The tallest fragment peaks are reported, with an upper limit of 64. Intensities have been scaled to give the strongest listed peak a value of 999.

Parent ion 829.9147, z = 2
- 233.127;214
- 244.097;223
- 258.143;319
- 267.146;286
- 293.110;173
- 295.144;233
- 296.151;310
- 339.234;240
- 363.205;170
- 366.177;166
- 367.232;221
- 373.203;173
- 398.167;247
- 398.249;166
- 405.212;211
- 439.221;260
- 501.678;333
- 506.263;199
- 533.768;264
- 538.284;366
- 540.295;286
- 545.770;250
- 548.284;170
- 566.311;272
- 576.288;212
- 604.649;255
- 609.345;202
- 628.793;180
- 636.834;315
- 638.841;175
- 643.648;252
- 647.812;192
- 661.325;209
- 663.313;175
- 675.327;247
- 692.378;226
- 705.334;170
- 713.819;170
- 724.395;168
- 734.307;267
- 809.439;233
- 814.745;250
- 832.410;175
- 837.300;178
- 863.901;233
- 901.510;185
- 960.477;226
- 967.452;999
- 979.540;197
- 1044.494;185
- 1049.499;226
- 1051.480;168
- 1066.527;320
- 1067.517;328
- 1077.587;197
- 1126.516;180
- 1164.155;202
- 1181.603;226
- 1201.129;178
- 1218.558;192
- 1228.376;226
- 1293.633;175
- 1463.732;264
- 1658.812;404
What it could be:
1) FFANIVWQDVYEK	very high, 99%
Monoisotopic mass: 1657.8140 Da
Backbone bonds with an ion: 6 of 12
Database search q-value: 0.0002
From protein: RAC-alpha serine/threonine-protein kinase (Akt1, P31750)
Taxon: Mus musculus
Precursor neutral mass: 1657.815 Da
Order not fixed by the main ion series: N4-I5, W7-D9, Y11-K13
Marked peaks: y7 = 967.452, precursor = 1658.812, y4 = 538.284, y8 = 1066.527, y2-H2O = 258.143, a2 = 267.146, y8++ = 533.768, y3 = 439.221, b2 = 295.144, b6 = 692.378, y8-NH3 = 1049.499, b5-NH3 = 576.288, y10 = 1293.633, b3 = 366.177

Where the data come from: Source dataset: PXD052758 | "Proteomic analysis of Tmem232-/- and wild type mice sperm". The sample was prepared from Mus musculus. Experimental condition: material: sperm from caudal epididymis; time: 8 weeks old; multiplexed genotypes: Tmem232 knockout and wild type. Digestion protease: trypsin. Acquisition instrument: timsTOF Pro. Fragment m/z values are singly charged equivalents where a charge could be assigned, and as recorded otherwise.